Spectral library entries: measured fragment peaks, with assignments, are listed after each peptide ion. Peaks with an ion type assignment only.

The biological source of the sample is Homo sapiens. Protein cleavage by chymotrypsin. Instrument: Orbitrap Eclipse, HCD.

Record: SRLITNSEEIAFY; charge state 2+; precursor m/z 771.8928
120.080 100 imm F
136.075 17 imm Y
182.081 18 y1
329.150 30 y2
470.307 11 b4
515.761 8 b9 2+
685.391 7 b6
901.468 19 b8
1002.518 15 a9
1030.517 96 b9
1143.603 30 b10
1186.638 28 a11
1214.638 61 b11
1215.641 62 b11 isotope
1299.657 9 y11
Probability correct: 0.99

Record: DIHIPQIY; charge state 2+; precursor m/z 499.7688
136.076 31 imm Y
182.081 51 y1
201.123 11 a2
223.155 4 internal IH-CO
226.119 11 internal PQ
240.135 5 b4 2+
242.150 4 internal QI
251.150 10 internal IH
295.166 13 y2
339.203 6 internal IPQ
348.167 6 b3-H2O
352.689 3 b6 2+
364.235 4 internal IHI
366.178 100 b3
451.266 10 a4
476.262 7 internal HIPQ
479.261 98 b4
576.314 5 b5
676.379 6 a6
704.372 56 b6
817.457 6 b7
Probability correct: 0.99